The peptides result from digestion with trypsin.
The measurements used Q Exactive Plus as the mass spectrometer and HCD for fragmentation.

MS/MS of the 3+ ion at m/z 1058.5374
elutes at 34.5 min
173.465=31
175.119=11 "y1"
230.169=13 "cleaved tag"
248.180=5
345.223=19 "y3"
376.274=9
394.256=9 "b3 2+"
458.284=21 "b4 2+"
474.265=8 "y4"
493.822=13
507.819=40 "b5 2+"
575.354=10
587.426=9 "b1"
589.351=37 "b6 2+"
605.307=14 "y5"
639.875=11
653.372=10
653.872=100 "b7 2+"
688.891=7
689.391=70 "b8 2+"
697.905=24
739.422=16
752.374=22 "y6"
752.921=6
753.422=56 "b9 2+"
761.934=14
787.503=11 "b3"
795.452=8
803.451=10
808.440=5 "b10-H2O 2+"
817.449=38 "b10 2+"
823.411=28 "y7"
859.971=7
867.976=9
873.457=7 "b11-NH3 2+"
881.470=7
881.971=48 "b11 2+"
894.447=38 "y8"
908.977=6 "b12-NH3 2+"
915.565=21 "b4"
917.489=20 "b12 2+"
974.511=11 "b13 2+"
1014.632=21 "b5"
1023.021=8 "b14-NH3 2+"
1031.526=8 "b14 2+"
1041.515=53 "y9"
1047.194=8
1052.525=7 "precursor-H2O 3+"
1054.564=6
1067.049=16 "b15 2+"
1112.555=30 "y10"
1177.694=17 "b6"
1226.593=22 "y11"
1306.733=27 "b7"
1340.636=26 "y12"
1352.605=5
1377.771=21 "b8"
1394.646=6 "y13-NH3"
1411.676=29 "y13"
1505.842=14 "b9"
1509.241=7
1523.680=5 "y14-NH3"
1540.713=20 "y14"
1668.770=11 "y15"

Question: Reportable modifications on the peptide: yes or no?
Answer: Modified: yes (a TMT 6/10/11-plex tag on the N-terminus and a TMT 6/10/11-plex tag on K1).

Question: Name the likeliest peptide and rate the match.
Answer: [+229.1629]-K[+229.1629]AEQVYEAQQEANNAFAAFMEGLR, probability 99%

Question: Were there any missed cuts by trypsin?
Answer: Missed cleavage count: 1; located after K1.

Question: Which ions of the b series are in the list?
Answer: b1, b3, b4, b5, b6, b7, b8, b9, b10, b11, b12, b13, b14 and b15.

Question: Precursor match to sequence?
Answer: We calculate m/z 1058.5412, so the error is -3.6 ppm.

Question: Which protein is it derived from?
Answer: ADP-ribosylation factor GTPase-activating protein (CTHT_0054320, G0SBP6, Chaetomium thermophilum), residues 272 to 295.